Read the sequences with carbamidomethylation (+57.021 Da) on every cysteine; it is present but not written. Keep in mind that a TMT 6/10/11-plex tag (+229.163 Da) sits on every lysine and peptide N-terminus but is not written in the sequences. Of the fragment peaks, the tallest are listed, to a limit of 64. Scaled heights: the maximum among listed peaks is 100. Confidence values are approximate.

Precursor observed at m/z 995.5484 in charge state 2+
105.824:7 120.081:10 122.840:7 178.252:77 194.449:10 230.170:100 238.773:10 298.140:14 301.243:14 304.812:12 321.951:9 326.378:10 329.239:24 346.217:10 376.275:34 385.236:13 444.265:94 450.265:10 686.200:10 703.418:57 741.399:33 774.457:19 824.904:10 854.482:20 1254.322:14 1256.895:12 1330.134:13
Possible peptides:
1) VDPAELFSQAPTEK [0.99]
Elemental formula: C84[13C]8H146N18[15N]2O28 | Explained intensity: 64% | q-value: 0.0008 | Source protein: DNA topoisomerase 3-beta-1 (TOP3B, O95985) | Protein positions: 76-89 | Observed mass: 1989.082 Da
Explained peaks:
120.08: immonium F
230.17: tag ion
298.14: int(PAE)
301.24: a1
329.24: b1
376.28: y1
444.27: b2
703.42: y4
741.40: b5
774.46: y5
854.48: b6

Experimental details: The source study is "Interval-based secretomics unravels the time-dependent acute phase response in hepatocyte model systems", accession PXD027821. This one is from Homo sapiens. Experimental condition: material: secretome (cell culture supernatant). Proteins were proteolysed with trypsin. Run on Q Exactive.